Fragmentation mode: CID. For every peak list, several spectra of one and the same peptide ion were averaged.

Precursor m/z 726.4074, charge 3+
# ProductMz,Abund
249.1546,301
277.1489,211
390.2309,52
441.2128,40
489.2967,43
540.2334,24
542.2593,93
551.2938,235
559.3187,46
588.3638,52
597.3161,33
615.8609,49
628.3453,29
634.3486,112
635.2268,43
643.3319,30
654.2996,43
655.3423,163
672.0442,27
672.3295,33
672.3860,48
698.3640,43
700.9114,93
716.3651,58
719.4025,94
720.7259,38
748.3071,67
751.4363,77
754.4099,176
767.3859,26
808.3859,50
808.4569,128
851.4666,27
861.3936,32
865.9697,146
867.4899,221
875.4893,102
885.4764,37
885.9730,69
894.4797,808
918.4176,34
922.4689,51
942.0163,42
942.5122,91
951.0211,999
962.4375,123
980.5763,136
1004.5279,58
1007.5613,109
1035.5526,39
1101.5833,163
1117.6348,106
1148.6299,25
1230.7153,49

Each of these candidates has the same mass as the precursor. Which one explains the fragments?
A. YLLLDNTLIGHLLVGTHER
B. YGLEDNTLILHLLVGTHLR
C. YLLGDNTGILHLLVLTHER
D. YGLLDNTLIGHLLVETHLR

Final answer: C, YLLGDNTGILHLLVLTHER. b and y ion matches: 8 for A, 1 for B, 19 for C and 11 for D.

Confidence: very high
Fragment ions:
249.1546 → a2
277.1489 → b2
390.2309 → b3
441.2128 → y3
542.2593 → y4
559.3187 → y9(2+)
615.8609 → y10(2+)
634.3486 → y17(3+)
655.3423 → y5
672.0442 → y18(3+)
672.3860 → y18(3+) M+1
700.9114 → y12(2+)
720.7259 → parent-NH3(3+)
751.4363 → y13(2+)
754.4099 → y6
808.4569 → y14(2+)
865.9697 → y15(2+)
867.4899 → y7
885.4764 → y16-H2O(2+)
885.9730 → y16-NH3(2+)
894.4797 → y16(2+)
942.0163 → y17-H2O(2+)
942.5122 → y17-NH3(2+)
951.0211 → y17(2+)
980.5763 → y8
1007.5613 → y18(2+)
1117.6348 → y9
1230.7153 → y10